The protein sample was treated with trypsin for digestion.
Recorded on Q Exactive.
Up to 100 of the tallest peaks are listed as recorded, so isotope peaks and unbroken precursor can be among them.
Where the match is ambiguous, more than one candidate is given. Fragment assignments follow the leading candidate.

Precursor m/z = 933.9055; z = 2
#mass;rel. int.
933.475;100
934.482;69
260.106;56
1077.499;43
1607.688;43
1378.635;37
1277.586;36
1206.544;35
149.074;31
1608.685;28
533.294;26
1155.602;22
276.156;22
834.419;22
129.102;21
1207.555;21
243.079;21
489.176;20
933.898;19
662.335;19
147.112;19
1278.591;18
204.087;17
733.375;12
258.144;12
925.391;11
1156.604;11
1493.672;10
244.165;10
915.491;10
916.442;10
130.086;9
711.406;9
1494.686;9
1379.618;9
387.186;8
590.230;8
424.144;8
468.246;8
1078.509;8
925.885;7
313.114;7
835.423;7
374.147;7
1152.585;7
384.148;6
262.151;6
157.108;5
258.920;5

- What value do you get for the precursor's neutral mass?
  By the relation M = (m/z − 1.00728) × 2, M is 1865.796 Da.

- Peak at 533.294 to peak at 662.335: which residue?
  The two peaks differ by 129.041; this matches glutamate (E), residue mass 129.043.

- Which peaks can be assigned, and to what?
  147.112 y1+; 276.156 y2+; 533.294 y4+; 662.335 y5+; 733.375 y6+; 834.419 y7+; 1077.499 y9+; 1206.544 y10+; 1277.586 y11+; 1378.635 y12+; 1493.672 y13+; 1607.688 y14+; 260.106 b2+; 374.147 b3+; 489.176 b4+; 590.230 b5+; 129.102 y1-H2O+; 130.086 y1-NH3+; 258.144 y2-H2O+; 387.186 y3-H2O+; 243.079 b2-NH3+; 925.391 parent-NH3++; 933.898 parent++; 835.423 y7+ 13C; 925.885 parent-NH3++ 13C; 1078.509 y9+ 13C; 1207.555 y10+ 13C; 1278.591 y11+ 13C; 1494.686 y13+ 13C; 1608.685 y14+ 13C

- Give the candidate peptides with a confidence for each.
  {"MQNDTAENETAEKEEK": "99%"}

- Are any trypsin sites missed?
  Missed sites: 1, after K13.